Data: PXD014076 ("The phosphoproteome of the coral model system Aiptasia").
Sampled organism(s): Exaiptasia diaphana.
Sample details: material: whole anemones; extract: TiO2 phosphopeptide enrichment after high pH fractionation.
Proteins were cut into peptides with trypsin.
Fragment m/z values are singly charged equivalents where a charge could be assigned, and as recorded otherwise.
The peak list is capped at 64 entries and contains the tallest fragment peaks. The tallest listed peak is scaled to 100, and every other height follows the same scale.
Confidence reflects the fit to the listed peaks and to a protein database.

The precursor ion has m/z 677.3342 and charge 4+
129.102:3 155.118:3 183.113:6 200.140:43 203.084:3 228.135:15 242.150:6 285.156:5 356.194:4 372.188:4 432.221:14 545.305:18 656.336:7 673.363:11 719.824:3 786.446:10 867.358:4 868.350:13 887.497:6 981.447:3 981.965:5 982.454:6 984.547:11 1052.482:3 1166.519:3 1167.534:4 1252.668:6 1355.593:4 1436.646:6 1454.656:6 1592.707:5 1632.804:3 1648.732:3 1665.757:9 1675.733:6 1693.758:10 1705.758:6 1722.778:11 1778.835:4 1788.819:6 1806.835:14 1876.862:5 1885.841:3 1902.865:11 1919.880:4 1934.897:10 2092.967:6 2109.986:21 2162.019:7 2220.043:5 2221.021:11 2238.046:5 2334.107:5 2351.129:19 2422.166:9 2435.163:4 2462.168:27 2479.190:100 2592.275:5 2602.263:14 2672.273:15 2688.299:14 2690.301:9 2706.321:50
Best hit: NLGALQFTNDDKVPNGPTLQIGNNK with a calcium ion in place of two protons (+37.947 Da); the site is not settled
Conf.: fairly confident, 90%
Observed mass: 2705.308 Da
Identified fragments:
| m/z | ion |
|---|---|
| 129.102 | y1-H2O |
| 200.140 | a2 |
| 228.135 | b2 |
| 242.150 | internal-LQ |
| 285.156 | b3 |
| 356.194 | b4 |
| 432.221 | y4 |
| 545.305 | y5 |
| 656.336 | y6-NH3 |
| 673.363 | y6 |
| 786.446 | y7 |
| 887.497 | y8 |
| 981.965 | y18++ |
| 984.547 | y9 |
| 1252.668 | y12 |
| 1355.593 | b12 |
| 1436.646 | b13-H2O |
| 1454.656 | b13 |
| 1632.804 | y15 |
| 1648.732 | b15-NH3 |
| 1665.757 | b15 |
| 1705.758 | b16-NH3 |
| 1722.778 | b16 |
| 1902.865 | b18-H2O |
| 2092.967 | y19-NH3 |
| 2109.986 | y19 |
| 2162.019 | b20 |
| 2220.043 | y20-H2O |
| 2221.021 | y20-NH3 |
| 2238.046 | y20 |
| 2334.107 | y21-NH3 |
| 2351.129 | y21 |
| 2422.166 | y22 |
| 2462.168 | y23-NH3 |
| 2479.190 | y23 |
| 2592.275 | y24 |
| 2706.321 | precursor |